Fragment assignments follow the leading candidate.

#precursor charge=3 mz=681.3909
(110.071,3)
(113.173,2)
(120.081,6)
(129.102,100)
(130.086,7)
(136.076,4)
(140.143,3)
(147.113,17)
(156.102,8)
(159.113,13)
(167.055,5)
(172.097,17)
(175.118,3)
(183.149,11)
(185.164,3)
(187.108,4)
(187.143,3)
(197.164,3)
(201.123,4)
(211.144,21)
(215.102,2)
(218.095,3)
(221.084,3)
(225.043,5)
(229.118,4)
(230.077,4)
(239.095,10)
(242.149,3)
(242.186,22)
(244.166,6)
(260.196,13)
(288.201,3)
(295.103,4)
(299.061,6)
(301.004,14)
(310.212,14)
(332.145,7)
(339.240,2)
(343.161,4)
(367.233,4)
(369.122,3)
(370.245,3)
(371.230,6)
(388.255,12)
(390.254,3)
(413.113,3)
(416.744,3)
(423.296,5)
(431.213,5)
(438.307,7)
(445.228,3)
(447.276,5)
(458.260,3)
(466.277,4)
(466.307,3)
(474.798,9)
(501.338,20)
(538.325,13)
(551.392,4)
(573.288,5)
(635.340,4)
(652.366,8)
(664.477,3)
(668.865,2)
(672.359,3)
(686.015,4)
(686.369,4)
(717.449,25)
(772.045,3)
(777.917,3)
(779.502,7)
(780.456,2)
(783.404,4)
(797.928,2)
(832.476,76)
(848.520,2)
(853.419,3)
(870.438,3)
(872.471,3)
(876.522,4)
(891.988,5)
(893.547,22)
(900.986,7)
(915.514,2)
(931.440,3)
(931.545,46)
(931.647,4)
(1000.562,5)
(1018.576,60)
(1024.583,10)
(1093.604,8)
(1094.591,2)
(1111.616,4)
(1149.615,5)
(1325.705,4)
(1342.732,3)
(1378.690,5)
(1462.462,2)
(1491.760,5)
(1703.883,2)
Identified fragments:
m/z 129.102: y1-H2O
m/z 893.547: b8
m/z 242.186: b2
m/z 501.338: y4
m/z 147.113: y1
m/z 310.212: internal-PLV
m/z 260.196: y2
m/z 538.325: internal-PLVLD
m/z 388.255: y3
m/z 652.366: internal-PLVLDN
m/z 438.307: internal-KPLV
m/z 779.502: b7
m/z 900.986: y15++
m/z 130.086: y1-NH3
m/z 371.230: y3-NH3
m/z 447.276: b8++
m/z 891.988: b15++
m/z 1149.615: y9
m/z 1491.760: y12
m/z 1378.690: y11
m/z 423.296: internal-PLVL
m/z 876.522: b8-NH3
m/z 343.161: internal-LDN
m/z 551.392: b5
m/z 664.477: b6
m/z 370.245: y3-H2O
m/z 390.254: b7++
m/z 339.240: b3
Putative peptide: IKPLVLDNM(ox)SVDK(lac)LQLK (85%)
Mods: oxidation on M9 and lactylation on K13 | Molecular formula: C91H160N22O28S | Calculated mass: 2041.1493 Da | Precursor error: +0.8 ppm | Intensity explained: 38% | Order not shown by the fragments: I1-K2, L4-V5, M9-K13

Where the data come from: Sample species: Frankliniella sp. BIOUG14947-G11. Sample details: material: whole insect; extract: anti-lactyllysine immunoaffinity enrichment. The enzyme used for digestion was trypsin. How were the spectra acquired? On Q Exactive HF, using HCD.